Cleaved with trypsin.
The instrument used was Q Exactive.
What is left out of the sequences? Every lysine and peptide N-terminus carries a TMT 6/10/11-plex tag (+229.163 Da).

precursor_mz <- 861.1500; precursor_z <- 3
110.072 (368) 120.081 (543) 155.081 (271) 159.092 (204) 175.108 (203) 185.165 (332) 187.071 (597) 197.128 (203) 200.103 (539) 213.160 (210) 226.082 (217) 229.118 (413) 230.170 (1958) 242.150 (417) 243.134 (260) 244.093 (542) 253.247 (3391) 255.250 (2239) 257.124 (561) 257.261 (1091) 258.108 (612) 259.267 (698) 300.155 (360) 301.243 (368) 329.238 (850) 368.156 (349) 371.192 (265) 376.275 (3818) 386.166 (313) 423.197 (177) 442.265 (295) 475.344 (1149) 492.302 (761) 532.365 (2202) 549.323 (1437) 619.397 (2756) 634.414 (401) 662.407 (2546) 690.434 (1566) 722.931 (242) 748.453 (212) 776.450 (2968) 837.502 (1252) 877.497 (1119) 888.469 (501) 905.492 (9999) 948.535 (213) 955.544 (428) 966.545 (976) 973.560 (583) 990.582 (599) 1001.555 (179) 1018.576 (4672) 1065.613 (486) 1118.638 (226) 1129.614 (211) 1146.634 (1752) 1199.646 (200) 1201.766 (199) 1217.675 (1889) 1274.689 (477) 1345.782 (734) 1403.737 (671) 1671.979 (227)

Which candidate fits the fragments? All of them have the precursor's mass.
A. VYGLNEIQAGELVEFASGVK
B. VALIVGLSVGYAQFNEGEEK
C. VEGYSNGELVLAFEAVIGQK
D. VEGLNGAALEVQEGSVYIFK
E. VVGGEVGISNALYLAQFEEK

Candidate A.

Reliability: very strong, 99%
Labelled peaks: y1 376.275, y2 475.344, y3 532.365, y4 619.397, y5 690.434, y6 837.502, y7 966.545, y8 1065.613, b1 329.238, b2 492.302, b3 549.323, b4 662.407, b5 776.450, b6 905.492, b7 1018.576, b8 1146.634, b9 1217.675, b10 1274.689, b11 1403.737, y7-H2O 948.535, b6-NH3 888.469, b7-NH3 1001.555, b8-NH3 1129.614, a1 301.243, a4 634.414, a5 748.453, a6 877.497, a7 990.582, a8 1118.638, int(LV-CO) 185.165, int(GE) 187.071, int(QA) 200.103, int(LV) 213.160, int(NE-H2O) 226.082, int(VE) 229.118, int(IQ) 242.150, int(EI) 243.134, int(NE) 244.093, int(QAG) 257.124, int(AGE) 258.108, int(GEL) 300.155, int(EIQ) 371.192, int(QAGE) 386.166, F immonium 120.081, intact tag 230.170